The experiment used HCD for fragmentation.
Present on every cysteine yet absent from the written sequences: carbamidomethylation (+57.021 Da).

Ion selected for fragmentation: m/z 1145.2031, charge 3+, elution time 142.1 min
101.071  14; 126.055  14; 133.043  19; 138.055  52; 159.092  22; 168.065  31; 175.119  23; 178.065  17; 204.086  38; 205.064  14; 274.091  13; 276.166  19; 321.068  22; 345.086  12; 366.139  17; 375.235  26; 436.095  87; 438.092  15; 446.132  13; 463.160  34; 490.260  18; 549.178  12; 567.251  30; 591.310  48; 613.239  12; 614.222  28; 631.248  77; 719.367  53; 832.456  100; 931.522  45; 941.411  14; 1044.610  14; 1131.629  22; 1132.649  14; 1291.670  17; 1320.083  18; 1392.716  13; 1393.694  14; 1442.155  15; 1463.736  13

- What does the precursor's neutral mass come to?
  Neutral mass: 3432.587 Da; formula: (m/z − 1.00728) × 3.

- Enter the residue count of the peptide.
  Residue count: 32.

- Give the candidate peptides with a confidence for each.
  M[Oxidation]GSGNPAPGGVCWLQQGQEATCSLVLQTDVTR
Confidence in the match: almost certain

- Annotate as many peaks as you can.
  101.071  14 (immonium Q); 126.055  14 (none); 133.043  19 (immonium C(cam)); 138.055  52 (none); 159.092  22 (immonium W); 168.065  31 (none); 175.119  23 (y1); 178.065  17 (none); 204.086  38 (none); 205.064  14 (b2); 274.091  13 (none); 276.166  19 (y2); 321.068  22 (none); 345.086  12 (none); 366.139  17 (none); 375.235  26 (y3); 436.095  87 (none); 438.092  15 (none); 446.132  13 (b5-NH3); 463.160  34 (b5); 490.260  18 (y4); 549.178  12 (none); 567.251  30 (b7-CH4SO); 591.310  48 (y5); 613.239  12 (b7-H2O); 614.222  28 (b7-NH3); 631.248  77 (b7); 719.367  53 (y6); 832.456  100 (y7); 931.522  45 (y8); 941.411  14 (b11); 1044.610  14 (y9); 1131.629  22 (y10); 1132.649  14 (none); 1291.670  17 (y11); 1320.083  18 (none); 1392.716  13 (y12); 1393.694  14 (none); 1442.155  15 (none); 1463.736  13 (y13)

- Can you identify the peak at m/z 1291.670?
  At m/z 1291.670 the ion is y11, which denotes the last 11 residues (CSLVLQTDVTR), charge 1+.

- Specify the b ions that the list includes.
  b2, b5, b7 and b11.

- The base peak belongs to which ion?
  The peak at m/z 832.456 comes from y7, that is, the last 7 residues (LQTDVTR), charge 1+.